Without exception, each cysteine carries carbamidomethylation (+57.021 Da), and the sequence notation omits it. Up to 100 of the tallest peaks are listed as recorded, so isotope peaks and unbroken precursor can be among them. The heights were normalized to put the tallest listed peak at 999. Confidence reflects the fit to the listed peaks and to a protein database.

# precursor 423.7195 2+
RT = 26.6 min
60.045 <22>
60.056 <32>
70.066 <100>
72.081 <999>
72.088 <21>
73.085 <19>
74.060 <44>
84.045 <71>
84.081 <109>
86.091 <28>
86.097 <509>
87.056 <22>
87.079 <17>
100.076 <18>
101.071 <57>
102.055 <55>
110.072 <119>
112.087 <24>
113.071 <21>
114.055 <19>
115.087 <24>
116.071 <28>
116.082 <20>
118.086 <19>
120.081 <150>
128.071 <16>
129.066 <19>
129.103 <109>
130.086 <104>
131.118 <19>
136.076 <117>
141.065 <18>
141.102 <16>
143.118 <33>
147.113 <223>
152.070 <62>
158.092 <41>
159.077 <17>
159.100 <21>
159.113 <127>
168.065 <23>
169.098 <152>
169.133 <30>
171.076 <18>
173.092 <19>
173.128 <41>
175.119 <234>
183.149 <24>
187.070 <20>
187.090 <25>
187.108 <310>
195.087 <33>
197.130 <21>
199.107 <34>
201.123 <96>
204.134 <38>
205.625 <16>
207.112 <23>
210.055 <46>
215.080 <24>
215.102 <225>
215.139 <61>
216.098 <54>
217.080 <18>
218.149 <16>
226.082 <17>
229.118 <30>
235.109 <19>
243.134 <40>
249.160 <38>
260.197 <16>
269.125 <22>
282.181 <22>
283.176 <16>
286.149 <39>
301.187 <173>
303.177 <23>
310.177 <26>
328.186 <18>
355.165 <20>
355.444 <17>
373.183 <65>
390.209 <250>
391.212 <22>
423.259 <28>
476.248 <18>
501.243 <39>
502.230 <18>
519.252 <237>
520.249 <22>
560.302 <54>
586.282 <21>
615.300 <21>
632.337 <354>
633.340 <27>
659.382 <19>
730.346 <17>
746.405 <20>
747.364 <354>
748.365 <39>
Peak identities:
mz,ion
60.045,Imm-S
72.081,Imm-V
73.085,Imm-V M+1
84.045,Imm-E-18
86.097,Imm-L/I
101.071,Imm-Q
102.055,Imm-E
112.087,Imm-R-17
158.092,y1-17
175.119,y1
187.108,a2
201.123,internal DL-28
215.102,b2
215.139,internal LE-28
216.098,internal SQ
217.080,internal ES
229.118,internal DL
243.134,internal LE
286.149,y2-17
303.177,y2
310.177,b3-18
328.186,b3
373.183,y3-17
390.209,y3
391.212,y3 M+1
501.243,y4-18
502.230,y4-17
519.252,y4
632.337,y5
633.340,y5 M+1
747.364,y6
748.365,y6 M+1
What it could be:
1. VDLESQR | almost certain
Theoretical neutral mass: 845.4243 Da
Mass error: +0.2 ppm
Bonds covered: 6 of 6
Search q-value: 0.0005
Taxon: Caenorhabditis elegans
Measured neutral mass: 845.424 Da
Stretches of unproven order: none

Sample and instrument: Species in the dataset: Caenorhabditis elegans and Homo sapiens. Protease used: trypsin. The instrument in this experiment was Q Exactive HF; ions were fragmented by HCD.